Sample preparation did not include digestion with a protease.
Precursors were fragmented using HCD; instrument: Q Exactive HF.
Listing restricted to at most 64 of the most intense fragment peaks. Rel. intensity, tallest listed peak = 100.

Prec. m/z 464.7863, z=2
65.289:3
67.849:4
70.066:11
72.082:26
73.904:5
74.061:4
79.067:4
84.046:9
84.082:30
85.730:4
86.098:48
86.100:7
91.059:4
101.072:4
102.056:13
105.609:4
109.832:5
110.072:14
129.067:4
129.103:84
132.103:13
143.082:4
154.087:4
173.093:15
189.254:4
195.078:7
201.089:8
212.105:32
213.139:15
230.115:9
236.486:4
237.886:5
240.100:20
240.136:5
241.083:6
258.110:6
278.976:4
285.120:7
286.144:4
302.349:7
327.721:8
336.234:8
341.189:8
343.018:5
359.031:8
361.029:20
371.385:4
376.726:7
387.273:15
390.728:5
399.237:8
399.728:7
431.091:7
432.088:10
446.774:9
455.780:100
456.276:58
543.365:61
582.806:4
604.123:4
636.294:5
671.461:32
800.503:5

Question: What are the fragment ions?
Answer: y(1) +L at 132.103, y(3) +RV at 387.273, y(5) +GV at 543.365, y(6) +K at 671.461, y(6)^2 at 336.234, y(7) +E at 800.503, b(2) +QE at 258.110, b(7)^2 at 399.237, y(6)-NH3^2 at 327.721, b(2)-H2O at 240.100, b(2)-NH3 at 241.083, b(6)-NH3^2 at 341.189, b(7)-NH3^2 at 390.728, a(1) at 101.072, a(2) at 230.115, precursor-H2O^2 at 455.780, precursor-NH3^2 at 456.276, Imm-V at 72.082, Imm-E-H2O at 84.046, Imm-K-NH3 at 84.082, Imm-L/I at 86.098, Imm-E at 102.056

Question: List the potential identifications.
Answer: QEKGVRVL, 98%